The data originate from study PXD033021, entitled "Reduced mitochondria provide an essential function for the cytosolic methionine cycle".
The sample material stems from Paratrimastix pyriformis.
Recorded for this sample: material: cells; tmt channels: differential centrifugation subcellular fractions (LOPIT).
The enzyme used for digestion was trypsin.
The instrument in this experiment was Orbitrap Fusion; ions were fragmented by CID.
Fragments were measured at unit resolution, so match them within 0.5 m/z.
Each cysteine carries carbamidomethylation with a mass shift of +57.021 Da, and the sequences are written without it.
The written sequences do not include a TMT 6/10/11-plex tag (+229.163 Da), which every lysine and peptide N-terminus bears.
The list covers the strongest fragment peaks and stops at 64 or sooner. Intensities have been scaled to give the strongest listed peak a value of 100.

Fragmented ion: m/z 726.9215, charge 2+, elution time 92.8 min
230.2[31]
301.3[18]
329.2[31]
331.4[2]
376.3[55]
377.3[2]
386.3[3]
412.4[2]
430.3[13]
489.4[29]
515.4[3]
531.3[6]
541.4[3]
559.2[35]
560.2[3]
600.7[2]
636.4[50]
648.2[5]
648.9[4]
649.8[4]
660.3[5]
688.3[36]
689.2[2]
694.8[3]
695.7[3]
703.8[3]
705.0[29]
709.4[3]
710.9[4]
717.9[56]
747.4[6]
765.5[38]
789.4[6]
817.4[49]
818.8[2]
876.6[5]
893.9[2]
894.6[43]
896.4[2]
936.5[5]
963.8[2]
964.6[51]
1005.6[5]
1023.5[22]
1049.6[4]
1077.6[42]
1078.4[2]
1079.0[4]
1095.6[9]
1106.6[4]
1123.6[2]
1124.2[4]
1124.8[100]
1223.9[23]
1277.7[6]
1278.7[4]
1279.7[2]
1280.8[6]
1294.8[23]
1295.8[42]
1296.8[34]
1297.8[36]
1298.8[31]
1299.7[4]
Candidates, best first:
1. VTEEEFIK, probability 0.99
Modifications: only the fixed ones
Chemical formula: C61[13C]8H111N11[15N]2O20
Monoisotopic mass: 1451.8277 Da
Precursor error: +0.5 ppm
Matched intensity: 58%
Cleavages seen: 7 of 7
From protein: HECT E3 ubiquitin ligase (PAPYR_1323, A0ABQ8UTH5)
Position in protein: 4983-4990
Species: Paratrimastix pyriformis
Matched peaks: 301.3 a1 | 329.2 b1 | 376.3 y1 | 377.3 y1 isotope | 412.4 b2-H2O | 430.3 b2 | 489.4 y2 | 531.3 a3 | 541.4 b3-H2O | 559.2 b3 | 560.2 b3 isotope | 636.4 y3 | 660.3 a4 | 688.3 b4 | 689.2 b4 isotope | 717.9 precursor-H2O++ | 765.5 y4 | 789.4 a5 | 817.4 b5 | 876.6 y5-H2O | 894.6 y5 | 936.5 a6 | 964.6 b6 | 1005.6 y6-H2O | 1023.5 y6 | 1049.6 a7 | 1077.6 b7 | 1106.6 y7-H2O